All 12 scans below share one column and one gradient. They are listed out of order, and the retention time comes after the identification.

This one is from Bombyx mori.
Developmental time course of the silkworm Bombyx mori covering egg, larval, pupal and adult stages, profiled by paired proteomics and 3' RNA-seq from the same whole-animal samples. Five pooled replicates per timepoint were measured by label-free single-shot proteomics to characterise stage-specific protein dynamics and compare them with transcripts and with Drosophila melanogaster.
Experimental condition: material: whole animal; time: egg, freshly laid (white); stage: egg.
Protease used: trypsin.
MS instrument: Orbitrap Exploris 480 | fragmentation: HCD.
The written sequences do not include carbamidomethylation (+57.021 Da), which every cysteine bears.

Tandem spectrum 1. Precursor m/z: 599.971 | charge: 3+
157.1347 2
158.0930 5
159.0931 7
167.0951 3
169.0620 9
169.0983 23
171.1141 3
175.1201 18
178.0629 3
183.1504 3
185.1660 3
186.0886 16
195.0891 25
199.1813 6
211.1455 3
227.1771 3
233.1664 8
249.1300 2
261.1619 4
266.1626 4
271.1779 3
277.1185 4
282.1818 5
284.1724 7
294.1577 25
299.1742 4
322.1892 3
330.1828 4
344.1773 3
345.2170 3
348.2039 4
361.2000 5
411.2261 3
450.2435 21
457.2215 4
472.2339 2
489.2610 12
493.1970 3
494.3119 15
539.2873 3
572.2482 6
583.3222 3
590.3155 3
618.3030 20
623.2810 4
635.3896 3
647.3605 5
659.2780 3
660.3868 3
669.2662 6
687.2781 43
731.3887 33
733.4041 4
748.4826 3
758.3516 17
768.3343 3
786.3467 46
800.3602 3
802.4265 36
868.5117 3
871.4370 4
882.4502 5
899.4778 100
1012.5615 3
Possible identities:
1. GHVYDDVLPALEQWR	99%
Labelled peaks:
157.1347 2 none
158.0930 5 y1-NH3
159.0931 7 immonium W
167.0951 3 a2
169.0620 9 none
169.0983 23 int PA
171.1141 3 none
175.1201 18 y1
178.0629 3 none
183.1504 3 int LP-CO
185.1660 3 none
186.0886 16 none
195.0891 25 b2
199.1813 6 none
211.1455 3 int LP
227.1771 3 none
233.1664 8 none
249.1300 2 none
261.1619 4 none
266.1626 4 a3
271.1779 3 none
277.1185 4 none
282.1818 5 int LPA
284.1724 7 none
294.1577 25 b3
299.1742 4 none
322.1892 3 none
330.1828 4 none
344.1773 3 y2-NH3
345.2170 3 none
348.2039 4 none
361.2000 5 y2
411.2261 3 int PALE
450.2435 21 y7++
457.2215 4 b4
472.2339 2 y3-NH3
489.2610 12 y3
493.1970 3 int VYDD
494.3119 15 none
539.2873 3 int PALEQ
572.2482 6 b5
583.3222 3 none
590.3155 3 none
618.3030 20 y4
623.2810 4 none
635.3896 3 none
647.3605 5 none
659.2780 3 a6
660.3868 3 none
669.2662 6 b6-H2O
687.2781 43 b6
731.3887 33 y5
733.4041 4 none
748.4826 3 none
758.3516 17 a7
768.3343 3 b7-H2O
786.3467 46 b7
800.3602 3 none
802.4265 36 y6
868.5117 3 none
871.4370 4 none
882.4502 5 y7-NH3
899.4778 100 y7
1012.5615 3 y8
tR = 104.8 min

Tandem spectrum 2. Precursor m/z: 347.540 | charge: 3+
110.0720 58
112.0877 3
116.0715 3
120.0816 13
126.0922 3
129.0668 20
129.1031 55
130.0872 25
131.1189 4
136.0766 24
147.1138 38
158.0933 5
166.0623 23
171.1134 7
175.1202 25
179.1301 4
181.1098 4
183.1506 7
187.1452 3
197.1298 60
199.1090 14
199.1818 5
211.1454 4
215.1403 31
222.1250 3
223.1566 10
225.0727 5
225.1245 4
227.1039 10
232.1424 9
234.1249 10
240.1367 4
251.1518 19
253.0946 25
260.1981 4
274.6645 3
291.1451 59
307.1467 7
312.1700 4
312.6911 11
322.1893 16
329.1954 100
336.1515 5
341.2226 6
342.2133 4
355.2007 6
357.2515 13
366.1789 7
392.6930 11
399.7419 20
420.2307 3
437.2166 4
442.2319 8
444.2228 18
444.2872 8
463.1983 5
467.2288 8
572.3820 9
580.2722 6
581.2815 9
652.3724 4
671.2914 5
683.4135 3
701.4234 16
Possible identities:
1. EIPEKSPIK	99%
Labelled peaks:
110.0720 58 none
112.0877 3 none
116.0715 3 none
120.0816 13 none
126.0922 3 none
129.0668 20 none
129.1031 55 y1-H2O
130.0872 25 y1-NH3
131.1189 4 none
136.0766 24 none
147.1138 38 y1
158.0933 5 none
166.0623 23 none
171.1134 7 none
175.1202 25 none
179.1301 4 y3++
181.1098 4 none
183.1506 7 none
187.1452 3 none
197.1298 60 none
199.1090 14 none
199.1818 5 none
211.1454 4 none
215.1403 31 a2
222.1250 3 none
223.1566 10 none
225.0727 5 none
225.1245 4 b2-H2O
227.1039 10 none
232.1424 9 none
234.1249 10 none
240.1367 4 none
251.1518 19 none
253.0946 25 none
260.1981 4 y2
274.6645 3 none
291.1451 59 none
307.1467 7 none
312.1700 4 none
312.6911 11 none
322.1893 16 none
329.1954 100 none
336.1515 5 none
341.2226 6 none
342.2133 4 y6-H2O++
355.2007 6 none
357.2515 13 y3
366.1789 7 none
392.6930 11 none
399.7419 20 y7++
420.2307 3 none
437.2166 4 none
442.2319 8 none
444.2228 18 none
444.2872 8 y4
463.1983 5 none
467.2288 8 none
572.3820 9 y5
580.2722 6 none
581.2815 9 none
652.3724 4 none
671.2914 5 none
683.4135 3 y6-H2O
701.4234 16 y6
tR = 38.7 min

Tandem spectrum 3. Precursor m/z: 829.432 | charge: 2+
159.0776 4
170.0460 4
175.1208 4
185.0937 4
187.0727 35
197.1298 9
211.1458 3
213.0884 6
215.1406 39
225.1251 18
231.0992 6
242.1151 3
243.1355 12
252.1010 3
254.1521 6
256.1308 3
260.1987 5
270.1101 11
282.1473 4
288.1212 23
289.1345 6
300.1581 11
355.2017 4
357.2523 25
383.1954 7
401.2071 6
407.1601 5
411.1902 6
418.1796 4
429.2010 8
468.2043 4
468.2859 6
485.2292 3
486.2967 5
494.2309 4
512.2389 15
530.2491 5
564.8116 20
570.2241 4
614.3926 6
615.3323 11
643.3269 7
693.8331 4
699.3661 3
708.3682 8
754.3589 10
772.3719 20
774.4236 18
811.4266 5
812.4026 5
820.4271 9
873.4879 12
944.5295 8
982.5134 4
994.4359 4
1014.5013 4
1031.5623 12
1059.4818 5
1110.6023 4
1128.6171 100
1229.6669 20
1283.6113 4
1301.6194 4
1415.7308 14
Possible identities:
1. ELGETPSAVCKEPLK	99%
Labelled peaks:
159.0776 4 int SA
170.0460 4 none
175.1208 4 none
185.0937 4 int PS
187.0727 35 int GE
197.1298 9 none
211.1458 3 int PL
213.0884 6 int ET-H2O
215.1406 39 a2
225.1251 18 b2-H2O
231.0992 6 int ET
242.1151 3 none
243.1355 12 b2
252.1010 3 none
254.1521 6 none
256.1308 3 int PSA
260.1987 5 y2
270.1101 11 int GET-H2O
282.1473 4 b3-H2O
288.1212 23 int GET
289.1345 6 int CK
300.1581 11 b3
355.2017 4 int KEP
357.2523 25 y3
383.1954 7 none
401.2071 6 a4
407.1601 5 none
411.1902 6 b4-H2O
418.1796 4 int CKE
429.2010 8 b4
468.2043 4 none
468.2859 6 y4-H2O
485.2292 3 none
486.2967 5 y4
494.2309 4 none
512.2389 15 b5-H2O
530.2491 5 b5
564.8116 20 y10++
570.2241 4 none
614.3926 6 y5
615.3323 11 y11++
643.3269 7 int PSAVCK
693.8331 4 none
699.3661 3 y13-H2O++
708.3682 8 y13++
754.3589 10 none
772.3719 20 none
774.4236 18 y6
811.4266 5 none
812.4026 5 none
820.4271 9 prec-H2O++
873.4879 12 y7
944.5295 8 y8
982.5134 4 none
994.4359 4 none
1014.5013 4 none
1031.5623 12 y9
1059.4818 5 none
1110.6023 4 y10-H2O
1128.6171 100 y10
1229.6669 20 y11
1283.6113 4 b12-H2O
1301.6194 4 b12
1415.7308 14 y13
tR = 54.6 min

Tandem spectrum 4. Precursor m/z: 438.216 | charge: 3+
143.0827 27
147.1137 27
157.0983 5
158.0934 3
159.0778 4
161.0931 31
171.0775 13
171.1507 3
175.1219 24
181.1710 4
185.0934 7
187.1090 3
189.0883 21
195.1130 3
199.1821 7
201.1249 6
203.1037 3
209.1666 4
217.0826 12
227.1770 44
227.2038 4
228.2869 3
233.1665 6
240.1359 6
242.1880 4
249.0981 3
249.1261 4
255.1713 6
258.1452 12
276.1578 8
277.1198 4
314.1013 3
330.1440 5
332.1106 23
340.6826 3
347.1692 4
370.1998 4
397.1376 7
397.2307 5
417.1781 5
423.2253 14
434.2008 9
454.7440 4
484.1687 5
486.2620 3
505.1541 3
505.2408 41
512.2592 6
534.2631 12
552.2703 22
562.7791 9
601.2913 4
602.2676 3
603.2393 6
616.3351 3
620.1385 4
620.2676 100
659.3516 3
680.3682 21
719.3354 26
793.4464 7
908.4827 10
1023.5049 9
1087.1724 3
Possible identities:
1. STTDDLKEFEK	99%
Labelled peaks:
143.0827 27 none
147.1137 27 y1
157.0983 5 none
158.0934 3 none
159.0778 4 none
161.0931 31 a2
171.0775 13 b2-H2O
171.1507 3 none
175.1219 24 none
181.1710 4 none
185.0934 7 none
187.1090 3 none
189.0883 21 b2
195.1130 3 none
199.1821 7 none
201.1249 6 none
203.1037 3 none
209.1666 4 none
217.0826 12 none
227.1770 44 none
227.2038 4 none
228.2869 3 none
233.1665 6 none
240.1359 6 none
242.1880 4 none
249.0981 3 none
249.1261 4 none
255.1713 6 none
258.1452 12 y2-H2O
276.1578 8 y2
277.1198 4 none
314.1013 3 int TDD-H2O
330.1440 5 none
332.1106 23 int TDD
340.6826 3 y5++
347.1692 4 none
370.1998 4 none
397.1376 7 none
397.2307 5 y6++
417.1781 5 none
423.2253 14 y3
434.2008 9 none
454.7440 4 y7++
484.1687 5 none
486.2620 3 int DLKE
505.1541 3 none
505.2408 41 none
512.2592 6 y8++
534.2631 12 y4-H2O
552.2703 22 y4
562.7791 9 y9++
601.2913 4 none
602.2676 3 none
603.2393 6 none
616.3351 3 none
620.1385 4 none
620.2676 100 none
659.3516 3 none
680.3682 21 y5
719.3354 26 none
793.4464 7 y6
908.4827 10 y7
1023.5049 9 y8
1087.1724 3 none
tR = 52.3 min

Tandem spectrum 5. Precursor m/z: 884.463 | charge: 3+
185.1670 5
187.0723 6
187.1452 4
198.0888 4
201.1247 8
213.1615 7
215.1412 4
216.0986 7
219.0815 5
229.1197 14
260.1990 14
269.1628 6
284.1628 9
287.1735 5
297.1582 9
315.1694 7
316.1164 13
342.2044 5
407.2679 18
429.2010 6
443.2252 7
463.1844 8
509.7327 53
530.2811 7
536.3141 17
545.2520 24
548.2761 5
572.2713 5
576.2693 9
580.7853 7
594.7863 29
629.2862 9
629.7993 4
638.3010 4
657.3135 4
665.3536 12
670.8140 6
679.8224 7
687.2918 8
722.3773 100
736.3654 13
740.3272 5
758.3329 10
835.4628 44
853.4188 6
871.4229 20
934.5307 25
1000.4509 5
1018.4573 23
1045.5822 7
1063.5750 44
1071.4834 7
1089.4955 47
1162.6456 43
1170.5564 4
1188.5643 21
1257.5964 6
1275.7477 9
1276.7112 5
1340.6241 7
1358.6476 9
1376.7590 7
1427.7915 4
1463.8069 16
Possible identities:
1. AGSVQEDALM(+15.99)AVSTLVEVLGEEFLK	99%
Labelled peaks:
185.1670 5 int LV-CO
187.0723 6 int DA
187.1452 4 int TL-CO
198.0888 4 b3-H2O
201.1247 8 int VE-CO
213.1615 7 int LV
215.1412 4 int TL
216.0986 7 b3
219.0815 5 int M(+15.99)A
229.1197 14 int VE
260.1990 14 y2
269.1628 6 none
284.1628 9 none
287.1735 5 a4
297.1582 9 b4-H2O
315.1694 7 b4
316.1164 13 int EDA
342.2044 5 int LVE
407.2679 18 y3
429.2010 6 int EDAL
443.2252 7 b5
463.1844 8 int GEEF
509.7327 53 none
530.2811 7 none
536.3141 17 y4
545.2520 24 none
548.2761 5 none
572.2713 5 b6
576.2693 9 none
580.7853 7 none
594.7863 29 none
629.2862 9 none
629.7993 4 none
638.3010 4 none
657.3135 4 none
665.3536 12 y5
670.8140 6 none
679.8224 7 none
687.2918 8 b7
722.3773 100 y6
736.3654 13 none
740.3272 5 b8-H2O
758.3329 10 b8
835.4628 44 y7
853.4188 6 b9-H2O
871.4229 20 b9
934.5307 25 y8
1000.4509 5 b10-H2O
1018.4573 23 b10
1045.5822 7 none
1063.5750 44 y9
1071.4834 7 b11-H2O
1089.4955 47 b11
1162.6456 43 y10
1170.5564 4 b12-H2O
1188.5643 21 b12
1257.5964 6 b13-H2O
1275.7477 9 none
1276.7112 5 none
1340.6241 7 none
1358.6476 9 b14-H2O
1376.7590 7 none
1427.7915 4 none
1463.8069 16 y13
tR = 115.6 min

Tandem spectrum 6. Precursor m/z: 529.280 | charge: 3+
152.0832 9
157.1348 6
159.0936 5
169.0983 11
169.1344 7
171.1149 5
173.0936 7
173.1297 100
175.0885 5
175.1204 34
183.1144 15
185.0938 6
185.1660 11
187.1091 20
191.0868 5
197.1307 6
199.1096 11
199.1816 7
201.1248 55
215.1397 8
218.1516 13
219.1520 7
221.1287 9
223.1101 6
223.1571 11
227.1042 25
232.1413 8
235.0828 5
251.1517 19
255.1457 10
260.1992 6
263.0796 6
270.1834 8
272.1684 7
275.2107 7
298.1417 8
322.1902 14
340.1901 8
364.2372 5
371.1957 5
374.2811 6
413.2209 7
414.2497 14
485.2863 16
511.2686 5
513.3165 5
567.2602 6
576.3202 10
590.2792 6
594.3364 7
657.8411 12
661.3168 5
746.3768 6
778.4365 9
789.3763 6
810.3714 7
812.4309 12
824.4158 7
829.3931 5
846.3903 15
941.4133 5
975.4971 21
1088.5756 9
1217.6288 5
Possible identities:
1. SLAPEIYGHEDVKK	99%
Labelled peaks:
152.0832 9 none
157.1348 6 none
159.0936 5 none
169.0983 11 none
169.1344 7 none
171.1149 5 none
173.0936 7 none
173.1297 100 a2
175.0885 5 none
175.1204 34 none
183.1144 15 b2-H2O
185.0938 6 none
185.1660 11 none
187.1091 20 none
191.0868 5 none
197.1307 6 none
199.1096 11 none
199.1816 7 none
201.1248 55 b2
215.1397 8 none
218.1516 13 none
219.1520 7 none
221.1287 9 none
223.1101 6 none
223.1571 11 none
227.1042 25 none
232.1413 8 none
235.0828 5 none
251.1517 19 none
255.1457 10 none
260.1992 6 none
263.0796 6 none
270.1834 8 none
272.1684 7 none
275.2107 7 y2
298.1417 8 int APE
322.1902 14 none
340.1901 8 int PEI
364.2372 5 none
371.1957 5 none
374.2811 6 y3
413.2209 7 none
414.2497 14 none
485.2863 16 none
511.2686 5 none
513.3165 5 none
567.2602 6 none
576.3202 10 none
590.2792 6 none
594.3364 7 none
657.8411 12 y11++
661.3168 5 none
746.3768 6 none
778.4365 9 none
789.3763 6 none
810.3714 7 none
812.4309 12 y7
824.4158 7 none
829.3931 5 none
846.3903 15 none
941.4133 5 none
975.4971 21 y8
1088.5756 9 y9
1217.6288 5 y10
tR = 50.8 min

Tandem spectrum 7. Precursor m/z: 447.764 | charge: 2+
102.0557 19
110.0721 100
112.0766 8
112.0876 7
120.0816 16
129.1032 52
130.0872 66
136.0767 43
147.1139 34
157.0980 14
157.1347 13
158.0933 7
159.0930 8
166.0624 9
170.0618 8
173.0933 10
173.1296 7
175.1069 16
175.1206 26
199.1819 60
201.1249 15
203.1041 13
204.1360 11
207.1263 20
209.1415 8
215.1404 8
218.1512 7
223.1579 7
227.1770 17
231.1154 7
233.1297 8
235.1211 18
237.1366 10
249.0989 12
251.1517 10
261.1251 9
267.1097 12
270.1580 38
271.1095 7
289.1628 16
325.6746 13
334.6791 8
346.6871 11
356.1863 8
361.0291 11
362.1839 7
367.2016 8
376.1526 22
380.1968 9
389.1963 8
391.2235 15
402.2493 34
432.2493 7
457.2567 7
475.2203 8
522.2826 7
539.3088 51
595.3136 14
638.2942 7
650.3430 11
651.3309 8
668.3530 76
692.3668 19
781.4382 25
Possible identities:
1. LLEHLNR	99%
Labelled peaks:
102.0557 19 immonium E
110.0721 100 immonium H
112.0766 8 none
112.0876 7 immonium R-NH3
120.0816 16 none
129.1032 52 none
130.0872 66 none
136.0767 43 none
147.1139 34 none
157.0980 14 none
157.1347 13 none
158.0933 7 y1-NH3
159.0930 8 none
166.0624 9 none
170.0618 8 none
173.0933 10 none
173.1296 7 none
175.1069 16 none
175.1206 26 y1
199.1819 60 a2
201.1249 15 none
203.1041 13 none
204.1360 11 none
207.1263 20 none
209.1415 8 none
215.1404 8 none
218.1512 7 none
223.1579 7 int HL-CO
227.1770 17 b2
231.1154 7 none
233.1297 8 none
235.1211 18 none
237.1366 10 none
249.0989 12 int EH-H2O
251.1517 10 int HL
261.1251 9 none
267.1097 12 int EH
270.1580 38 y4++
271.1095 7 none
289.1628 16 y2
325.6746 13 y5-H2O++
334.6791 8 y5++
346.6871 11 none
356.1863 8 none
361.0291 11 none
362.1839 7 int LEH-H2O
367.2016 8 none
376.1526 22 none
380.1968 9 int LEH
389.1963 8 none
391.2235 15 y6++
402.2493 34 y3
432.2493 7 none
457.2567 7 none
475.2203 8 none
522.2826 7 y4-NH3
539.3088 51 y4
595.3136 14 none
638.2942 7 none
650.3430 11 y5-H2O
651.3309 8 y5-NH3
668.3530 76 y5
692.3668 19 none
781.4382 25 y6
tR = 38.9 min

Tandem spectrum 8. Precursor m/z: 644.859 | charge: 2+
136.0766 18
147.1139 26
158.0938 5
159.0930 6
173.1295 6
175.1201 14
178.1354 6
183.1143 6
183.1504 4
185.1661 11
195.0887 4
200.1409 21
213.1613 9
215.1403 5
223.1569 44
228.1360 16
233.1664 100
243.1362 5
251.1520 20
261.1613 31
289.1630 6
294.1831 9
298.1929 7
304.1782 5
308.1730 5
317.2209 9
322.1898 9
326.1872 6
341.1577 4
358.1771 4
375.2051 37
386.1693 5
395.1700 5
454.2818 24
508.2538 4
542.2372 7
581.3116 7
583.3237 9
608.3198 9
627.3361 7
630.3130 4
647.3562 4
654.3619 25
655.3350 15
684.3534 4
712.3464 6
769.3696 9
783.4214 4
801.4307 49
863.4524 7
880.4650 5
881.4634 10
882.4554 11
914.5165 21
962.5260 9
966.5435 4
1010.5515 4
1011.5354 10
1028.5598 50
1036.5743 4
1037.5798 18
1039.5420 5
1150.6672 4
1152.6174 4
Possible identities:
1. FINLFAEHGIK	99%
Labelled peaks:
136.0766 18 none
147.1139 26 y1
158.0938 5 none
159.0930 6 none
173.1295 6 none
175.1201 14 none
178.1354 6 none
183.1143 6 none
183.1504 4 none
185.1661 11 none
195.0887 4 int HG
200.1409 21 int IN-CO
213.1613 9 none
215.1403 5 none
223.1569 44 none
228.1360 16 int IN
233.1664 100 a2
243.1362 5 none
251.1520 20 none
261.1613 31 b2
289.1630 6 none
294.1831 9 none
298.1929 7 none
304.1782 5 none
308.1730 5 int HGI
317.2209 9 y3
322.1898 9 none
326.1872 6 none
341.1577 4 none
358.1771 4 b3-NH3
375.2051 37 b3
386.1693 5 none
395.1700 5 int AEHG
454.2818 24 y4
508.2538 4 none
542.2372 7 none
581.3116 7 none
583.3237 9 y5
608.3198 9 none
627.3361 7 none
630.3130 4 none
647.3562 4 none
654.3619 25 y6
655.3350 15 none
684.3534 4 none
712.3464 6 none
769.3696 9 none
783.4214 4 y7-H2O
801.4307 49 y7
863.4524 7 none
880.4650 5 none
881.4634 10 none
882.4554 11 none
914.5165 21 y8
962.5260 9 none
966.5435 4 none
1010.5515 4 y9-H2O
1011.5354 10 y9-NH3
1028.5598 50 y9
1036.5743 4 none
1037.5798 18 none
1039.5420 5 none
1150.6672 4 none
1152.6174 4 none
tR = 90.3 min

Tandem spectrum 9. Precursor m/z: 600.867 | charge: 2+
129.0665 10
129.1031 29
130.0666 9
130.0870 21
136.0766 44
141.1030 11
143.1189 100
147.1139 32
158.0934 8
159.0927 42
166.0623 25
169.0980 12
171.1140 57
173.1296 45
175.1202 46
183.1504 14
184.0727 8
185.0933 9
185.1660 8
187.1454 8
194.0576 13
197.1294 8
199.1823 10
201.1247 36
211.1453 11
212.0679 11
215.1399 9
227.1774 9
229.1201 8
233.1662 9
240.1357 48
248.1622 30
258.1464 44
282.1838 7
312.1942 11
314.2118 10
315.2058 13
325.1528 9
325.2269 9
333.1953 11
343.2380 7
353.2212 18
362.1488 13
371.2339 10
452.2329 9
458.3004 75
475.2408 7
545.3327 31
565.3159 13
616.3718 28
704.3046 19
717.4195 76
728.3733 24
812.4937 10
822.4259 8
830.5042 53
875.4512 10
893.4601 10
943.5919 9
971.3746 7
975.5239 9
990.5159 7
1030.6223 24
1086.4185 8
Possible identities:
1. AVSLLTASPLTK	99%
Labelled peaks:
129.0665 10 none
129.1031 29 y1-H2O
130.0666 9 none
130.0870 21 y1-NH3
136.0766 44 none
141.1030 11 none
143.1189 100 a2
147.1139 32 y1
158.0934 8 none
159.0927 42 none
166.0623 25 none
169.0980 12 none
171.1140 57 b2
173.1296 45 int SL-CO
175.1202 46 none
183.1504 14 int PL-CO
184.0727 8 none
185.0933 9 int SP
185.1660 8 none
187.1454 8 int LT-CO
194.0576 13 none
197.1294 8 int LT-H2O
199.1823 10 int LL-CO
201.1247 36 int SL
211.1453 11 int PL
212.0679 11 none
215.1399 9 int LT
227.1774 9 int LL
229.1201 8 none
233.1662 9 none
240.1357 48 b3-H2O
248.1622 30 y2
258.1464 44 b3
282.1838 7 none
312.1942 11 int PLT
314.2118 10 int SLL
315.2058 13 none
325.1528 9 none
325.2269 9 none
333.1953 11 none
343.2380 7 y3-H2O
353.2212 18 b4-H2O
362.1488 13 none
371.2339 10 b4
452.2329 9 none
458.3004 75 y4
475.2408 7 none
545.3327 31 y5
565.3159 13 none
616.3718 28 y6
704.3046 19 none
717.4195 76 y7
728.3733 24 none
812.4937 10 y8-H2O
822.4259 8 none
830.5042 53 y8
875.4512 10 none
893.4601 10 none
943.5919 9 y9
971.3746 7 none
975.5239 9 none
990.5159 7 none
1030.6223 24 y10
1086.4185 8 none
tR = 88.8 min

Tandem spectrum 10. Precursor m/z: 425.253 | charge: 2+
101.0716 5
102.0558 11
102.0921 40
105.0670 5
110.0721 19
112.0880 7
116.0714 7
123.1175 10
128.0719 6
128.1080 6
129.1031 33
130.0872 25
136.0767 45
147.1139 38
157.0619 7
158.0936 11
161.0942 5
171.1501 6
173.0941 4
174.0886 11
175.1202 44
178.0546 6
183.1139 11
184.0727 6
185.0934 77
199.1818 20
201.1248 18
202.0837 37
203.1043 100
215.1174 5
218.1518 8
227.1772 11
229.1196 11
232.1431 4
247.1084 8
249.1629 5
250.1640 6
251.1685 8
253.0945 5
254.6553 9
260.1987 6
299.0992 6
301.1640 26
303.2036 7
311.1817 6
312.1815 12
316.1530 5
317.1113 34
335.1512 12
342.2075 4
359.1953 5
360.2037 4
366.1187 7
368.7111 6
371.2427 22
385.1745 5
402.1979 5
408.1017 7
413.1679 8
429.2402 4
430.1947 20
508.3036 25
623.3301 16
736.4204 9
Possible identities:
1. ILDHPVR	95%
Labelled peaks:
101.0716 5 none
102.0558 11 none
102.0921 40 none
105.0670 5 none
110.0721 19 immonium H
112.0880 7 immonium R-NH3
116.0714 7 none
123.1175 10 none
128.0719 6 none
128.1080 6 none
129.1031 33 none
130.0872 25 none
136.0767 45 none
147.1139 38 none
157.0619 7 none
158.0936 11 y1-NH3
161.0942 5 none
171.1501 6 none
173.0941 4 none
174.0886 11 none
175.1202 44 y1
178.0546 6 none
183.1139 11 none
184.0727 6 none
185.0934 77 none
199.1818 20 a2
201.1248 18 none
202.0837 37 none
203.1043 100 none
215.1174 5 none
218.1518 8 none
227.1772 11 b2
229.1196 11 none
232.1431 4 none
247.1084 8 none
249.1629 5 none
250.1640 6 none
251.1685 8 none
253.0945 5 none
254.6553 9 y4++
260.1987 6 none
299.0992 6 none
301.1640 26 none
303.2036 7 none
311.1817 6 none
312.1815 12 none
316.1530 5 none
317.1113 34 none
335.1512 12 none
342.2075 4 b3
359.1953 5 none
360.2037 4 none
366.1187 7 none
368.7111 6 y6++
371.2427 22 y3
385.1745 5 none
402.1979 5 none
408.1017 7 none
413.1679 8 none
429.2402 4 none
430.1947 20 none
508.3036 25 y4
623.3301 16 y5
736.4204 9 y6
tR = 31.3 min

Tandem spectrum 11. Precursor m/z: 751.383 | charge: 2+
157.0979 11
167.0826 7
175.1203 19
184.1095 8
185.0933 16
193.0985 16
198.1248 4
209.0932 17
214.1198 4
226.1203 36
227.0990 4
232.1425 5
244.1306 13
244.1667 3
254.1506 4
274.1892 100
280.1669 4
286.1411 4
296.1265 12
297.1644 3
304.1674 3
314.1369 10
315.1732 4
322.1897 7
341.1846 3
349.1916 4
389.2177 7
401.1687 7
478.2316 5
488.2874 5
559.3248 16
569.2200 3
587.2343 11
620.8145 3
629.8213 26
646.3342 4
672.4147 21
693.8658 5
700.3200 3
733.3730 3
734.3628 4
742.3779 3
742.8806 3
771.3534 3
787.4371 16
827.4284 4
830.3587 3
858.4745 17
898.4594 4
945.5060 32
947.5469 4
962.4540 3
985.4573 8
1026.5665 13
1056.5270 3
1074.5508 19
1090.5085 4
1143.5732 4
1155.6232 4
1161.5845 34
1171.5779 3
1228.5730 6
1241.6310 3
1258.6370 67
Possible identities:
1. DKPSESADIAVDVR	99%
Labelled peaks:
157.0979 11 int PS-CO
167.0826 7 int PS-H2O
175.1203 19 y1
184.1095 8 none
185.0933 16 int PS
193.0985 16 none
198.1248 4 none
209.0932 17 none
214.1198 4 none
226.1203 36 b2-H2O
227.0990 4 none
232.1425 5 none
244.1306 13 b2
244.1667 3 none
254.1506 4 none
274.1892 100 y2
280.1669 4 none
286.1411 4 int AVD
296.1265 12 int PSE-H2O
297.1644 3 none
304.1674 3 none
314.1369 10 int PSE
315.1732 4 none
322.1897 7 none
341.1846 3 b3
349.1916 4 none
389.2177 7 y3
401.1687 7 int PSES
478.2316 5 none
488.2874 5 y4
559.3248 16 y5
569.2200 3 none
587.2343 11 int PSESAD
620.8145 3 y12-H2O++
629.8213 26 y12++
646.3342 4 none
672.4147 21 y6
693.8658 5 y13++
700.3200 3 none
733.3730 3 none
734.3628 4 none
742.3779 3 prec-H2O++
742.8806 3 prec-H2O++ iso1
771.3534 3 none
787.4371 16 y7
827.4284 4 none
830.3587 3 b8
858.4745 17 y8
898.4594 4 none
945.5060 32 y9
947.5469 4 none
962.4540 3 none
985.4573 8 none
1026.5665 13 none
1056.5270 3 none
1074.5508 19 y10
1090.5085 4 none
1143.5732 4 y11-H2O
1155.6232 4 none
1161.5845 34 y11
1171.5779 3 none
1228.5730 6 b12
1241.6310 3 none
1258.6370 67 y12
tR = 55.7 min

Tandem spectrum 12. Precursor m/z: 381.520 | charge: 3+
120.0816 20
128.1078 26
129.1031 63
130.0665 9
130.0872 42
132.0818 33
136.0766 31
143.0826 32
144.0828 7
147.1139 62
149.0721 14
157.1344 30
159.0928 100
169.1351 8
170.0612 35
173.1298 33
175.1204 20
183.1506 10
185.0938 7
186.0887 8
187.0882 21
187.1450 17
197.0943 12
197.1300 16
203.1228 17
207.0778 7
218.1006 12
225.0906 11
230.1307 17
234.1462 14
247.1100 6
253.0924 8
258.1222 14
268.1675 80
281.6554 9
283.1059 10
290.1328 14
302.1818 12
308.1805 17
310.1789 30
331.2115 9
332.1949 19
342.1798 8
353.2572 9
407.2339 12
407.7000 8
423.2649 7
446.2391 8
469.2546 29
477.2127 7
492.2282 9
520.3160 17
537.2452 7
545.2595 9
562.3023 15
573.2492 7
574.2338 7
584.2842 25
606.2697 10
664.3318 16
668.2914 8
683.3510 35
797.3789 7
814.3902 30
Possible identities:
1. AAWMVDHGQK	99%
Labelled peaks:
120.0816 20 none
128.1078 26 none
129.1031 63 y1-H2O
130.0665 9 none
130.0872 42 y1-NH3
132.0818 33 none
136.0766 31 none
143.0826 32 b2
144.0828 7 none
147.1139 62 y1
149.0721 14 none
157.1344 30 none
159.0928 100 immonium W
169.1351 8 none
170.0612 35 none
173.1298 33 none
175.1204 20 none
183.1506 10 none
185.0938 7 none
186.0887 8 none
187.0882 21 none
187.1450 17 none
197.0943 12 none
197.1300 16 none
203.1228 17 none
207.0778 7 none
218.1006 12 none
225.0906 11 none
230.1307 17 none
234.1462 14 none
247.1100 6 none
253.0924 8 none
258.1222 14 none
268.1675 80 none
281.6554 9 none
283.1059 10 none
290.1328 14 none
302.1818 12 none
308.1805 17 none
310.1789 30 none
331.2115 9 none
332.1949 19 y3
342.1798 8 y6++
353.2572 9 none
407.2339 12 none
407.7000 8 y7++
423.2649 7 none
446.2391 8 none
469.2546 29 y4
477.2127 7 none
492.2282 9 y8-NH3++
520.3160 17 none
537.2452 7 none
545.2595 9 none
562.3023 15 none
573.2492 7 none
574.2338 7 none
584.2842 25 y5
606.2697 10 none
664.3318 16 none
668.2914 8 none
683.3510 35 y6
797.3789 7 none
814.3902 30 y7
tR = 40.8 min